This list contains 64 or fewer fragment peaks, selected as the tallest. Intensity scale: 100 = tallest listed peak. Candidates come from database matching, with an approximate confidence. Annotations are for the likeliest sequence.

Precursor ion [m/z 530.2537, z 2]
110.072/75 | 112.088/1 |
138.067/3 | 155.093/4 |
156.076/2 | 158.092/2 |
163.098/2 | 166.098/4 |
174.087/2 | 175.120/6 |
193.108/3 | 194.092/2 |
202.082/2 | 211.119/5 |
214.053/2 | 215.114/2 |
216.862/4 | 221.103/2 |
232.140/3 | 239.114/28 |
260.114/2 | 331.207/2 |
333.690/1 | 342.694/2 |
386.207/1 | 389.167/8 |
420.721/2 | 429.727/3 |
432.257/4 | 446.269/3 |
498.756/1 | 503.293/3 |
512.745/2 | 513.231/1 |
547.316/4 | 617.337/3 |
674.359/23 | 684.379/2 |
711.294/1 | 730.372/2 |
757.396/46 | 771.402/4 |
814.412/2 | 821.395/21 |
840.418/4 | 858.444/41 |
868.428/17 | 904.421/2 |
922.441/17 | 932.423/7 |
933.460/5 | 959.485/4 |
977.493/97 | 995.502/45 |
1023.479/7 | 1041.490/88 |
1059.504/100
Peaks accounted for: 175.120 -> y(1)+, 232.140 -> y(2)+, 331.207 -> y(3)+, 432.257 -> y(4)+, 503.293 -> y(5)+, 617.337 -> y(6)+, 674.359 -> y(7)+, 821.395 -> y(8)+, 922.441 -> y(9)+, 239.114 -> b(2)+, 158.092 -> y(1)-NH3+, 215.114 -> y(2)-NH3+, 757.396 -> y(8)-CH4SO+, 858.444 -> y(9)-CH4SO+, 221.103 -> b(2)-H2O+, 711.294 -> b(7)-H2O+, 211.119 -> a(2)+, 1059.504 -> precursor+, 386.207 -> int(NATV), 110.072 -> H immonium, 112.088 -> R-NH3 immonium
Peptide call: HTM(ox)GNATVGR
Assignment confidence: 99%
Mods: oxidation on M3
Chemical formula: C41H70N16O15S
Precursor error: +0.1 ppm
From protein: Lamina-associated polypeptide 2, isoform alpha (TMPO, P42166)
Organism: Homo sapiens
Observed mass: 1058.493 Da
Residues whose order the peaks leave open: none

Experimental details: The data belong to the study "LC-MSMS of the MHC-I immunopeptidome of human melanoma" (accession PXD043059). The sample originates from Homo sapiens. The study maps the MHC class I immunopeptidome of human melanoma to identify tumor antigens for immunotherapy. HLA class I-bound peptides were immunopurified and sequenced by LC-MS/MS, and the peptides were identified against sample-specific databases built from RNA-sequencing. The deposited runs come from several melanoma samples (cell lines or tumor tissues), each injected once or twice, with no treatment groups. Experimental condition: extract: MHC class I immunoprecipitated peptides. Protease treatment was omitted before the peptides were measured. The instrument in this experiment was orbitrap.